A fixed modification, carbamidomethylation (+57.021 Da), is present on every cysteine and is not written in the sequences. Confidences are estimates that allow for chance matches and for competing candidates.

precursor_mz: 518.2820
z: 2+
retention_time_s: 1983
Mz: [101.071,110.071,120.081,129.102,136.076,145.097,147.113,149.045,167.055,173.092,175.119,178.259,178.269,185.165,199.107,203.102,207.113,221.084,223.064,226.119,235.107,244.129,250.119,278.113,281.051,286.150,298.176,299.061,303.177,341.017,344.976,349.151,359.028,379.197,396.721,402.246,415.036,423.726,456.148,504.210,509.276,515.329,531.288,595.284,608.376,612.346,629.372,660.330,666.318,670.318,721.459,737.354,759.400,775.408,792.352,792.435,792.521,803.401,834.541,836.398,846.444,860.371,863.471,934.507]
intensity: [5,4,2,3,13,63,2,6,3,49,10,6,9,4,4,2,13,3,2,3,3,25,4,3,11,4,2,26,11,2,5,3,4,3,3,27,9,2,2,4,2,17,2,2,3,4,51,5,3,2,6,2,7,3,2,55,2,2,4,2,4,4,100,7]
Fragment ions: 175.119 y1, 303.177 y2, 402.246 y3, 515.329 y4, 629.372 y5, 792.435 y6, 396.721 y6²⁺, 863.471 y7, 934.507 y8, 173.092 b2, 244.129 b3, 286.150 y2-NH3, 612.346 y5-NH3, 775.408 y6-NH3, 846.444 y7-NH3, 423.726 y7-NH3²⁺, 226.119 b3-H2O, 504.210 b5-NH3, 145.097 a2, 509.276 precursor-H2O²⁺, 207.113 internal AY-CO, 235.107 internal AY, 250.119 internal YN-CO, 278.113 internal YN, 349.151 internal AYN, 101.071 Q immonium, 136.076 Y immonium
Proposed sequence: TAAYNLVQR, 99%
Modified residues: none | Chemical formula: C45H74N14O14 | Theoretical neutral mass: 1034.5509 Da | Cleavages seen: 8 of 8 | Protein: ATP-dependent 6-phosphofructokinase (PFKL, A0A096NIG0) | Location: 100-108 | Neutral mass: 1034.549 Da

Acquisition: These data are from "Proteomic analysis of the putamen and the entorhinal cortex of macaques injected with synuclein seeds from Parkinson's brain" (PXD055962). Recorded for this sample: organism: Papio (baboon). Proteins were digested with trypsin. Measured on Orbitrap Fusion Lumos (HCD).